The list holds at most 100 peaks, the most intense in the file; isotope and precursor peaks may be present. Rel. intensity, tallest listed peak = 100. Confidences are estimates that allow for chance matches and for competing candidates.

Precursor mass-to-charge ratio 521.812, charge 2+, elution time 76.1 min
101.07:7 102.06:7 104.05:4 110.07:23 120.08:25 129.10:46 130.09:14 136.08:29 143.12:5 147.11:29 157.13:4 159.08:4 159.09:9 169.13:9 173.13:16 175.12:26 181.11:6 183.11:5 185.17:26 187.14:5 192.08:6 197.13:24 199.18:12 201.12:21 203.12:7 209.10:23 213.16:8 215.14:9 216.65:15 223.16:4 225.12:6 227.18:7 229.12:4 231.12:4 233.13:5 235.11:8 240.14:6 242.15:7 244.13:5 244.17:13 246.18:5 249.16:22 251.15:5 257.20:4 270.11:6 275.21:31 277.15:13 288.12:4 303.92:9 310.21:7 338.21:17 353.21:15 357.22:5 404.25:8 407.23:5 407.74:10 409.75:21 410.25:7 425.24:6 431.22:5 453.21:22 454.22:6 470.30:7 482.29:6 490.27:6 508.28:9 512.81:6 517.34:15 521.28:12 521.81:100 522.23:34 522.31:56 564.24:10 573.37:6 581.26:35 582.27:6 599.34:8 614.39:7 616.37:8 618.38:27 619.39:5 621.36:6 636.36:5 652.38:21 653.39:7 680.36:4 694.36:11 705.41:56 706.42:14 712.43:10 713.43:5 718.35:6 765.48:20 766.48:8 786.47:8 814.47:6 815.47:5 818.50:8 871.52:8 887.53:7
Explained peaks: 101.07 [imm(Q)], 102.06 [imm(E)], 129.10 [y1-H2O+], 130.09 [y1-NH3+], 147.11 [y1+], 197.13 [a2+], 225.12 [b2+], 257.20 [y2-H2O+], 275.21 [y2+], 310.21 [a3+], 338.21 [b3+], 353.21 [y6++], 404.25 [y3+], 407.23 [b4-H2O+], 409.75 [y7++], 410.25 [y7++ 13C], 425.24 [b4+], 431.22 [internal STLE], 508.28 [b5-H2O+], 512.81 [prec-H2O++], 517.34 [y4+], 521.81 [prec++], 522.31 [prec++ 13C], 618.38 [y5+], 619.39 [y5+ 13C], 621.36 [b6-H2O+], 705.41 [y6+], 706.42 [y6+ 13C], 818.50 [y7+]
Proposed sequence: [Gln->pyro-Glu]-QLLSTLEKK
Estimated confidence: 0.99
Mods: cyclisation to pyroglutamate on the N-terminus
Formula: C47H83N11O15
Monoisotopic mass: 1041.6070 Da
Explained intensity: 43%
Bond coverage: 7 of 8
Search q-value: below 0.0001
Source protein: Myosin-14 (Myh14, Q6URW6)
Residues: 1462-1470
Residues whose order the peaks leave open: Q1-L2

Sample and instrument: The sample was prepared from Mus musculus. Conditions of this sample: genotype: wild type; health: healthy. Proteolysis was carried out with trypsin. Fragmentation by HCD; spectra measured on Q Exactive HF-X.